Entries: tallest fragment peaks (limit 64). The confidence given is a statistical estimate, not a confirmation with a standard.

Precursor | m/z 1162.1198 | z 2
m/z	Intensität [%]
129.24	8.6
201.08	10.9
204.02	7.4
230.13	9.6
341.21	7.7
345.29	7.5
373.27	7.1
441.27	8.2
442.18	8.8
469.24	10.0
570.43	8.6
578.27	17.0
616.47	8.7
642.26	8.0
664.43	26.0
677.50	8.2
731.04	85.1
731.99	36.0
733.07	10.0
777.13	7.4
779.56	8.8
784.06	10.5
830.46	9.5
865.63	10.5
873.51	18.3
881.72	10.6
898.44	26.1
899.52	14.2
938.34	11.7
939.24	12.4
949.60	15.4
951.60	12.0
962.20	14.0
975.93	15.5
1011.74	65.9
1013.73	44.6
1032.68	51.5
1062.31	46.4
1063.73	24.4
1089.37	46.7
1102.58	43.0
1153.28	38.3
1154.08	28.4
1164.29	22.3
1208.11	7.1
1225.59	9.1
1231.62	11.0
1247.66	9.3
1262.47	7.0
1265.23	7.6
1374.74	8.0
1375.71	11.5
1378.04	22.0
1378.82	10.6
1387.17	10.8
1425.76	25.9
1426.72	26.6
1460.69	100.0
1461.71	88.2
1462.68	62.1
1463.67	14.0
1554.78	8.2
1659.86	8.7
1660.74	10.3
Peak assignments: y3 +IIK at 373.27; y5 +QY at 664.43; y6 +D at 779.56; y8 +GL at 949.60; y12 at 1425.76; y17 2+ at 1011.74; y18 2+ +T at 1062.31; b2 +SI at 201.08; b6 at 642.26; b8 +KQ at 898.44; b12 at 1374.74; b15 +GLD at 1659.86; b15 2+ at 830.46; b17 2+ +QY at 975.93; b18 2+ +I at 1032.68; b19 2+ +I at 1089.37; parent-H2O 2+ at 1153.28; b8 13C at 899.52; y12 13C at 1426.72; b15 13C at 1660.74
Proposed peptides:
- SITPNEKQPEHLGLDQYIIK | high, 99%
Mods: none
Formula: C104H167N27O33
Monoisotopic mass: 2322.2220 Da
Taxon: Mus musculus
Observed mass: 2322.225 Da

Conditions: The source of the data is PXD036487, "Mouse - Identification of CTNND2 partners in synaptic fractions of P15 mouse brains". Sample source (organism): Mus musculus. The study seeks binding partners of the synaptic protein CTNND2 (delta-catenin) in developing synapses. Synaptic membrane fractions from postnatal day 15 mouse brains were immunoprecipitated with an anti-CTNND2 antibody or control rabbit IgG, and the bound proteins were identified by LC-MS/MS. Sample details: strain: Swiss; material: brain synaptic membrane fraction; time: postnatal day 15. Digestion: trypsin. Instrument: Orbitrap Fusion; fragmentation: HCD. Fragment m/z values are accurate only to about 0.5.